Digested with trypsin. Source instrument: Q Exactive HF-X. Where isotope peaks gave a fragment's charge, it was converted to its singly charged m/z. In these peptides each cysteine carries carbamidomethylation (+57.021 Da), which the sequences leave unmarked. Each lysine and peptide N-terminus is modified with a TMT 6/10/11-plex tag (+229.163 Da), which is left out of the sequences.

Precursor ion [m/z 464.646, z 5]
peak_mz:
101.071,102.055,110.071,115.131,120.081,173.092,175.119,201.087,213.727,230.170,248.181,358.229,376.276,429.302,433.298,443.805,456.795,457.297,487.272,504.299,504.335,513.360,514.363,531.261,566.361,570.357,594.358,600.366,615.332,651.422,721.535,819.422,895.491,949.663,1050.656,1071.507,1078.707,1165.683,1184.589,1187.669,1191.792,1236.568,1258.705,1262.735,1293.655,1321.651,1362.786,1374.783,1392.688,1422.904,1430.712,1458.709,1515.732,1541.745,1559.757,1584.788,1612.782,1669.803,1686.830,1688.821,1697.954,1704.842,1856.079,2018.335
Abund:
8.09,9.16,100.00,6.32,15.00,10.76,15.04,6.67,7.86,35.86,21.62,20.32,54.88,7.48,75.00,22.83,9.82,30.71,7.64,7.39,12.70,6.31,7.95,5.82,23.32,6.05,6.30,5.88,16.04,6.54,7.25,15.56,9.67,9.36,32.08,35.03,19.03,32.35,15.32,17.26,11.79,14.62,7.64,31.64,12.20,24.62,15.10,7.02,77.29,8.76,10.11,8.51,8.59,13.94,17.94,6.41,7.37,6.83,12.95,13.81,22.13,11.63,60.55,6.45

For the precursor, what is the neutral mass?
The m/z less the proton mass (1.00728), all multiplied by 5, is 2318.194 Da.

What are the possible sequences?
EAGQFGHDIHHTAGQAGK
Conf.: almost certain, 99%

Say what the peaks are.
immonium Q = 101.071, immonium E = 102.055, immonium H = 110.071, immonium F = 120.081, tag ion = 230.170, y1 = 376.276, y2 = 433.298, b3 = 487.272, y3 = 504.335, b4 = 615.332, b6 = 819.422, b8 = 1071.507, b9 = 1184.589, a10 = 1293.655, b10 = 1321.651, a11 = 1430.712, b11 = 1458.709, b12-H2O = 1541.745, b12 = 1559.757, b13-H2O = 1612.782, b14-H2O = 1669.803